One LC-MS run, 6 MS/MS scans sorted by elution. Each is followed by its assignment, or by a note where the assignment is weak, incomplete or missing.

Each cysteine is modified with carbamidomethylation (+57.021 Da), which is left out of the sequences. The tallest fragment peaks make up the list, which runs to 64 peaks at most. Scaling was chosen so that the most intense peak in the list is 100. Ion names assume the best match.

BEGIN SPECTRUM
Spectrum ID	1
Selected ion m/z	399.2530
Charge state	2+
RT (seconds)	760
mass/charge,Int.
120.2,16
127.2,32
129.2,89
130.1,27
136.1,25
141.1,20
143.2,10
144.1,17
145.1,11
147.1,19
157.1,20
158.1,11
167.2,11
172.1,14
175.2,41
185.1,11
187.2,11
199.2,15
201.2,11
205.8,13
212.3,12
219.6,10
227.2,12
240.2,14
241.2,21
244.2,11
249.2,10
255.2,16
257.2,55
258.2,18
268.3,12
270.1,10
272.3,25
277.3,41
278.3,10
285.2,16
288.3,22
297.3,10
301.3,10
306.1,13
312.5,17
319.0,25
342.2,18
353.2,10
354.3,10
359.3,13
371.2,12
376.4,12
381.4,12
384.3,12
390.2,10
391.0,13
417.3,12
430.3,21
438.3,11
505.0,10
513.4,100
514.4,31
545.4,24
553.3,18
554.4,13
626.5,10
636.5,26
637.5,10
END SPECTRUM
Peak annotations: no assignments
ID: not identified

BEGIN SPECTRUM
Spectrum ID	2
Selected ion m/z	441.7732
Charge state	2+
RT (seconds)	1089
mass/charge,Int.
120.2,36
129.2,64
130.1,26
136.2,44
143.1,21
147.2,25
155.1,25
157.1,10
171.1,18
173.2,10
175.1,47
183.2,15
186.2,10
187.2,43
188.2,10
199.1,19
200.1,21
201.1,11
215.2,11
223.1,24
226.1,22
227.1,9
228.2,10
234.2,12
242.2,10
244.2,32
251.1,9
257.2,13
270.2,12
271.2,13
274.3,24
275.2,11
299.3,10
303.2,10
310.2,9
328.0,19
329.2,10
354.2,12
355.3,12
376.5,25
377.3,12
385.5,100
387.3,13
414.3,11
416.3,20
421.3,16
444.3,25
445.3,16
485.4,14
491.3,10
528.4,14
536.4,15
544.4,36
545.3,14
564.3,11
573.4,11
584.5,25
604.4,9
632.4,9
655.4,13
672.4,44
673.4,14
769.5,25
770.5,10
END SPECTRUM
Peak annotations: 129.2 b2, 244.2 y2, 584.5 y5, 147.2 y1, 226.1 y2-H2O, 200.1 b3, 485.4 y4, 354.2 y3-H2O
ID: AGAVVLQPK [0.75]; alternatively another sequence or form [0.25]

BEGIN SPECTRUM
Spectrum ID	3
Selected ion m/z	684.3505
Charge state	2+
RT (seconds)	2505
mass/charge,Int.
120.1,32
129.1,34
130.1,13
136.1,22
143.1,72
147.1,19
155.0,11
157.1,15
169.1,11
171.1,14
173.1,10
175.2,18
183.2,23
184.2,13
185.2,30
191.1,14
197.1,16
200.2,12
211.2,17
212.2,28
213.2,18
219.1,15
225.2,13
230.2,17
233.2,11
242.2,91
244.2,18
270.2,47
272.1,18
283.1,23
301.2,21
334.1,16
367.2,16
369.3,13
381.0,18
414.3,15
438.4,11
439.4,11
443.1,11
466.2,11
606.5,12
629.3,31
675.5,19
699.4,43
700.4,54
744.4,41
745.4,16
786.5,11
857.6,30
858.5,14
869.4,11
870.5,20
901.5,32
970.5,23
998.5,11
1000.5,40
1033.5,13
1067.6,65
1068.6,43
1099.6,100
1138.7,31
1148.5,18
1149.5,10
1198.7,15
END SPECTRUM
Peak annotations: 1067.6 y8, 1068.6 y8 iso1, 744.4 y5, 629.3 y4, 1138.7 y9, 857.6 y6, 212.2 b2-H2O, 283.1 b3-H2O, 970.5 y7, 136.1 Imm-Y, 301.2 b3, 675.5 precursor-H2O^2+, 175.2 y1, 230.2 b2, 745.4 y5 iso1, 157.1 y1-H2O, 858.5 y6 iso1, 606.5 b6-H2O, 466.2 y3
ID: QTAPLIDYYQR [0.99]

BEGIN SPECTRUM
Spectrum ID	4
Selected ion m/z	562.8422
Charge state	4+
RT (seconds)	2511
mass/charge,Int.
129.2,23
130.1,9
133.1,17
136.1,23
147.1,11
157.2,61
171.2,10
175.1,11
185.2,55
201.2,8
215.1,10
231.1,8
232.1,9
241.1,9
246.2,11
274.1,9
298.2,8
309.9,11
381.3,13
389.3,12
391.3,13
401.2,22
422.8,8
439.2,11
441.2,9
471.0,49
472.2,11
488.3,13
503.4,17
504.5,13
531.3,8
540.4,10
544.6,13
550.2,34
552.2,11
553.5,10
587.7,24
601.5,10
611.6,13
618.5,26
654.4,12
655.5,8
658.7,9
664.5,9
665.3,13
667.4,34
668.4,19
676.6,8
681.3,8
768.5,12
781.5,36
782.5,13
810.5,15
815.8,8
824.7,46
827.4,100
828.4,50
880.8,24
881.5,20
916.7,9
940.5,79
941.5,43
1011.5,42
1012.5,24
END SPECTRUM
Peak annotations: no assignments
ID: none found

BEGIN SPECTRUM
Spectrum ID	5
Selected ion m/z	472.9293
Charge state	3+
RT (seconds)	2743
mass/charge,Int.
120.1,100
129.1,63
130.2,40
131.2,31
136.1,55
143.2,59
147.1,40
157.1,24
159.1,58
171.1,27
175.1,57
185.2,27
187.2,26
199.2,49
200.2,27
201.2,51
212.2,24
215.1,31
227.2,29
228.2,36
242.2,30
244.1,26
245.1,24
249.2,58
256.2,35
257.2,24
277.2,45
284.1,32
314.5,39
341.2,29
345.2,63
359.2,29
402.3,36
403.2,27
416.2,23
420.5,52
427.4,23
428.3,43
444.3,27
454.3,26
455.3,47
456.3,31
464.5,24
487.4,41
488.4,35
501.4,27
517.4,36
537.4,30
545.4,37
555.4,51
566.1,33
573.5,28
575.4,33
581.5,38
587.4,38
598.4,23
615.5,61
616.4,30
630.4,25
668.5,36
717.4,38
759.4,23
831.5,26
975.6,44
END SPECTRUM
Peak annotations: 120.1 Imm-F, 615.5 y5, 420.5 y11^3+, 975.6 y9, 147.1 y1, 581.5 y10^2+, 402.3 y3, 228.2 a3, 256.2 b3, 616.4 y5 iso1, 501.4 y4, 598.4 y5-NH3
ID: ASPWGGFVNVVRK [0.95]

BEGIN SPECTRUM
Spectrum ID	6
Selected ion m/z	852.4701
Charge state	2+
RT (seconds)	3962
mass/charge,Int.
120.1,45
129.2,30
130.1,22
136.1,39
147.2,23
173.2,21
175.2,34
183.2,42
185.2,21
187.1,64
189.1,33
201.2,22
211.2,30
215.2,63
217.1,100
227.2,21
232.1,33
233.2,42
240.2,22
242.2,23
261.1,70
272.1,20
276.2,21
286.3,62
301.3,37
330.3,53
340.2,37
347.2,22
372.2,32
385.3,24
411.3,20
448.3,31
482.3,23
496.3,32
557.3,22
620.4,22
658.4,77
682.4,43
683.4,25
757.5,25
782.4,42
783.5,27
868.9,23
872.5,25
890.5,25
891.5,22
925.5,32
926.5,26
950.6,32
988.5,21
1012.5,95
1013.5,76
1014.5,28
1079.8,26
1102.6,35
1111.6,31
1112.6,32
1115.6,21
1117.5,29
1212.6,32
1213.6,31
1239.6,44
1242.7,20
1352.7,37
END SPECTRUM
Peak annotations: 261.1 b2, 120.1 Imm-F, 233.2 a2, 782.4 y8, 301.3 y3, 372.2 y4, 448.3 y9^2+, 129.2 y1-H2O, 783.5 y8 iso1, 147.2 y1, 1115.6 b10-NH3
ID: LFIFNSSLPIAEAPGK [0.80]; alternatively another sequence or form [0.20]

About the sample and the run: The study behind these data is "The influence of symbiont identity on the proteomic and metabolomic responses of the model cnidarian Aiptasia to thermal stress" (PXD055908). The sample originates from Exaiptasia diaphana. The study asks how the identity of the dinoflagellate symbiont (native Breviolum minutum versus non-native Symbiodinium microadriaticum or Durusdinium trenchii) shapes the host proteome and metabolome response of the anemone Aiptasia to heat stress. Inoculated anemones were kept at control temperature or ramped to 32 °C, with 5 replicate jars per symbiont and temperature, and the host fraction was analysed. Recorded for this sample: material: host tissue fraction (symbionts removed). Protease for the digest: trypsin. Setup: Orbitrap Fusion Lumos, HCD. Fragments were measured at unit resolution, so match them within 0.5 m/z.